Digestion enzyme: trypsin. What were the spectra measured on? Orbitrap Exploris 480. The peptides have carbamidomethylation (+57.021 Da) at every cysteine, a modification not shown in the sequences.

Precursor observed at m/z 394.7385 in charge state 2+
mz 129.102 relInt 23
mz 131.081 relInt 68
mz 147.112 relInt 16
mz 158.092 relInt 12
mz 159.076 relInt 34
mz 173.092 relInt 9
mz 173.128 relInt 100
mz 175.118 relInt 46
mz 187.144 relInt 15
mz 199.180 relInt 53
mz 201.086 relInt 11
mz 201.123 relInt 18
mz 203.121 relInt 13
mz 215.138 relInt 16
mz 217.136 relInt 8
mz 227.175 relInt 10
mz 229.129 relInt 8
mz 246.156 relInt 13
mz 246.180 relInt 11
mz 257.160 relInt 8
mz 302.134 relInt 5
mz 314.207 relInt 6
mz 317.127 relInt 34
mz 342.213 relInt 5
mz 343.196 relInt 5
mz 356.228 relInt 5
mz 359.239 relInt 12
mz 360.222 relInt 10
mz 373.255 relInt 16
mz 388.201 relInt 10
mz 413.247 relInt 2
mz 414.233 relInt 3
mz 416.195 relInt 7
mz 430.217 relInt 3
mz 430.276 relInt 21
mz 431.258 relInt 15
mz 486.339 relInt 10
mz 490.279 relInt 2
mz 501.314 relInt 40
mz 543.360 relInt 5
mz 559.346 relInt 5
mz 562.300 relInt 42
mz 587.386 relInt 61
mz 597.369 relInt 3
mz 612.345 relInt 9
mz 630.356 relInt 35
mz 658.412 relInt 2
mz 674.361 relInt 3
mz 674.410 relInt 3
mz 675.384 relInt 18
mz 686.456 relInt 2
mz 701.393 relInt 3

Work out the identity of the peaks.
147.112 y(1); 246.180 y(2); 360.222 y(3); 431.258 y(4); 562.300 y(5); 675.384 y(6); 227.175 b(2); 129.102 y(1)-H2O; 342.213 y(3)-H2O; 343.196 y(3)-NH3; 413.247 y(4)-H2O; 414.233 y(4)-NH3; 199.180 a(2); 317.127 internal-MAN; 416.195 internal-MANV

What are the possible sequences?
LLMANVK, probability 99%

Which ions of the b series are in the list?
b2.